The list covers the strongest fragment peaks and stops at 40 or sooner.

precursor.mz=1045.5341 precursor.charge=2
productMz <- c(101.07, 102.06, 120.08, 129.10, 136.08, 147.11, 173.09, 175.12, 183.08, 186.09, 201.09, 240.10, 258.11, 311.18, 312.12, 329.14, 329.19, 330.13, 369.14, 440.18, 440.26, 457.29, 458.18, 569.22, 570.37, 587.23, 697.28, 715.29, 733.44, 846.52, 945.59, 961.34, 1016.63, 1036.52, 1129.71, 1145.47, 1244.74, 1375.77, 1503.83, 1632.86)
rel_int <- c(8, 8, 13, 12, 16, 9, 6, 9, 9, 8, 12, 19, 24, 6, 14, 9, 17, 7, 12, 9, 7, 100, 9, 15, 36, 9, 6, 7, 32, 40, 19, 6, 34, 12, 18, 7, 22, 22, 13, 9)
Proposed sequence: no confident match
Neutral mass: 2089.054 Da

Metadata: The sample was prepared from Prorocentrum donghaiense. Sample conditions: material: cells (field phytoplankton); setting: coastal sea, dinoflagellate bloom area; extract: tryptic peptides, high-pH reversed-phase fraction. The proteins had been digested by trypsin. Precursors were fragmented using HCD; instrument: Q Exactive HF.